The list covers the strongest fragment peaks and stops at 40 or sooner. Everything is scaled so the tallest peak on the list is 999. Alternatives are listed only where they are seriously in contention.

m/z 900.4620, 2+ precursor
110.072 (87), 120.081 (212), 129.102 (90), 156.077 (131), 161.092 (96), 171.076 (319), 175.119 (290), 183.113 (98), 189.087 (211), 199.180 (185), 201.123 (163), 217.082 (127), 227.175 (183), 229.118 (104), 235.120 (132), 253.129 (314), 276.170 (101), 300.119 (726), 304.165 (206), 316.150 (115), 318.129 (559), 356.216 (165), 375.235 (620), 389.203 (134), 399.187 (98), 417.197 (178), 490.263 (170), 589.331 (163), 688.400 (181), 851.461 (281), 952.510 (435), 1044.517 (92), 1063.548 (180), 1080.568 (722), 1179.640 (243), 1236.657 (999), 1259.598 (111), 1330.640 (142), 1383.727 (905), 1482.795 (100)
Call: TSEVFGVQTYVVDSLR
Estimated probability: 0.99
Modified residues: none
Formula: C80H126N20O27
Theoretical neutral mass: 1798.9101 Da
Mass error: -0.4 ppm
Share of listed intensity explained: 83%
Cleavages seen: 13 of 15
Order not fixed by the main ion series: T1-S2, S14-L15
Peak labels: 120.081 -> imm(F), 161.092 -> a2, 171.076 -> b2-H2O, 175.119 -> y1, 183.113 -> internal-SL-H2O, 189.087 -> b2, 201.123 -> internal-SL, 217.082 -> internal-SE, 229.118 -> internal-EV, 300.119 -> b3-H2O, 304.165 -> internal-VFG, 316.150 -> internal-SEV, 318.129 -> b3, 375.235 -> y3, 389.203 -> a4, 399.187 -> b4-H2O, 417.197 -> b4, 490.263 -> y4, 589.331 -> y5, 688.400 -> y6, 851.461 -> y7, 952.510 -> y8, 1063.548 -> y9-NH3, 1080.568 -> y9, 1179.640 -> y10, 1236.657 -> y11, 1383.727 -> y12, 1482.795 -> y13

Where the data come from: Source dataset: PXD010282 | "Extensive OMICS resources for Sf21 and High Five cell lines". Species listed for the study: Spodoptera frugiperda and Trichoplusia ni. Sample details: strain: Sf21; material: cells; extract: tryptic peptides, high pH reversed-phase prefractionated; method: MaxQuant Andromeda peak list, HCD FTMS. Cleavage enzyme: trypsin. Processing: isotope clusters collapsed and converted to charge 1; other peaks left as measured.